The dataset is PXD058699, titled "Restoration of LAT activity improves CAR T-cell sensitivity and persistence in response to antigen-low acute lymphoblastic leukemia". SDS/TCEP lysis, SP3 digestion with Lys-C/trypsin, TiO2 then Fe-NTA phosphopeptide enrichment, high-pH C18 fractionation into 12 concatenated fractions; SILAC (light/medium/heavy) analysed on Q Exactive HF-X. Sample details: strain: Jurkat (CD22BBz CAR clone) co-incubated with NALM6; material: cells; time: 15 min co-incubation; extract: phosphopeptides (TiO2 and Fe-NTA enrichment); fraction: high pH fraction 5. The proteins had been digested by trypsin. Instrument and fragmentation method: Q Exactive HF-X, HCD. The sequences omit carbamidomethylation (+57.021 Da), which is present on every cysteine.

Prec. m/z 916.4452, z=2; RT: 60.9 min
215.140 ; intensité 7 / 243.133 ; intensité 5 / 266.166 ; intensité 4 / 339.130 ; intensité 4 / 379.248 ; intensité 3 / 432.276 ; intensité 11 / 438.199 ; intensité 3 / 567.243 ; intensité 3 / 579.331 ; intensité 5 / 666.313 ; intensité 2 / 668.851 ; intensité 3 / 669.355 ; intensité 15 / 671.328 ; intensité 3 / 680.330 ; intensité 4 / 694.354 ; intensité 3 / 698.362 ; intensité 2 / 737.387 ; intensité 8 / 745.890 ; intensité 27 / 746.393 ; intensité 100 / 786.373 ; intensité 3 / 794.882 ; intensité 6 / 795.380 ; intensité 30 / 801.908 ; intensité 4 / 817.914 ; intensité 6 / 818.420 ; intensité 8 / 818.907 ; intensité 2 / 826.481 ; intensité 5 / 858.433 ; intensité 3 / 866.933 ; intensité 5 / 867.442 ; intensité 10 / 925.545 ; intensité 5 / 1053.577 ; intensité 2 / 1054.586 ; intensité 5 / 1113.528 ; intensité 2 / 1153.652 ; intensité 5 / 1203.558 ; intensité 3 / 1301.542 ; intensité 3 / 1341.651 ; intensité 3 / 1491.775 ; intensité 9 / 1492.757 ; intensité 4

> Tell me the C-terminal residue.
Lysine, i.e. K.

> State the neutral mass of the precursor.
Evaluating 2 × (m/z − 1.00728) gives 1830.876 Da.

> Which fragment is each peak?
| m/z | ion |
|---|---|
| 266.166 | y_2 |
| 379.248 | y_3 |
| 579.331 | y_5 |
| 694.354 | y_6 |
| 826.481 | y_7 |
| 925.545 | y_8 |
| 1054.586 | y_9 |
| 1153.652 | y_10 |
| 795.380 | y_14(2+) |
| 243.133 | b_2 |
| 669.355 | y_12-H3PO4(2+) |
| 1491.775 | y_14-H3PO4 |
| 746.393 | y_14-H3PO4(2+) |
| 786.373 | y_14-H2O(2+) |
| 680.330 | b_7-H3PO4 |
| 215.140 | a_2 |

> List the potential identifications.
LEPGS(ph)DVEVK(+4)DAELDK(+4) (prob. 0.99)

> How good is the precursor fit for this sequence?
Against the calculated m/z of 916.4443, the error is +1.0 ppm.

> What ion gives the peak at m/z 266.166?
m/z 266.166 represents y_2, namely the last 2 residues (DK), charge 1+.

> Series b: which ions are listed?
b2.

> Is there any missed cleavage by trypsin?
No.